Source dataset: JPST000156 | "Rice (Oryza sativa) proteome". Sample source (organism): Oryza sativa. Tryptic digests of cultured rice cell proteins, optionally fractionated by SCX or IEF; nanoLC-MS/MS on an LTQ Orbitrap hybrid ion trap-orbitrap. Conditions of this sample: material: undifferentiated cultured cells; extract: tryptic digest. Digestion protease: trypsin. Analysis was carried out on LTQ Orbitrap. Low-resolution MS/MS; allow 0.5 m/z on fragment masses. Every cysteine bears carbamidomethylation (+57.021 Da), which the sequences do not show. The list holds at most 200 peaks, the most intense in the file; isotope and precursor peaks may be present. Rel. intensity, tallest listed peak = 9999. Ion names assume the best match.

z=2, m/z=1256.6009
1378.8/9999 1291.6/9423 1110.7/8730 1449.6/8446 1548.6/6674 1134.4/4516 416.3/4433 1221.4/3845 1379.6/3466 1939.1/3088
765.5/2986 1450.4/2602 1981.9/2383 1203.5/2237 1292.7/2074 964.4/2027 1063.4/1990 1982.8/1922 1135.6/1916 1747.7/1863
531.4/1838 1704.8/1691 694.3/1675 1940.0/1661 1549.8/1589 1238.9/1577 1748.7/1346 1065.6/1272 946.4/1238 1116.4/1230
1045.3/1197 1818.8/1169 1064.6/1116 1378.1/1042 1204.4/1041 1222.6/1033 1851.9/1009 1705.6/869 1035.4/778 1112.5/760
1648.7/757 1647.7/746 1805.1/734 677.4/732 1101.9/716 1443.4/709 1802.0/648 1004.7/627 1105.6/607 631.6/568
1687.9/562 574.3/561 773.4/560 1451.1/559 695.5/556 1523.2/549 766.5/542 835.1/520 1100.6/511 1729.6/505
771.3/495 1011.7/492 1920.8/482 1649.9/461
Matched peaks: y4 416.3; y5 531.4; b5 574.3; y6-NH3 677.4; y6 694.3; y7 765.5; y7 isotope 766.5; b9-H2O 946.4; b9 964.4; a10 1035.4; b10-H2O 1045.3; b10 1063.4; b10 isotope 1064.6; y10 1065.6; y22++ 1110.7; b11-H2O 1116.4; b11 1134.4; b12-H2O 1203.5; b12-H2O isotope 1204.4; b12 1221.4; b12 isotope 1222.6; y12 1291.6; y12 isotope 1292.7; y13 1378.8; y13 isotope 1379.6; y14 1449.6; y14 isotope 1450.4; y15 1548.6; y15 isotope 1549.8; y16 1647.7; y17-NH3 1687.9; y17 1704.8; b17 1747.7; b17 isotope 1748.7; b18-NH3 1802.0; b18 1818.8; y18 1851.9; y19-H2O 1920.8; y19 1939.1; y19 isotope 1940.0; b19 1981.9; b19 isotope 1982.8
Call: YEPAISFGVVASPESNVAYDPSGR, 0.99
Modifications: none
Chemical formula: C112H166N28O38
Monoisotopic mass: 2511.1918 Da
Bonds covered: 14 of 23
Order not fixed by the main ion series: Y1-E2, P3-I5, P13-E14, S15-V17, P21-R24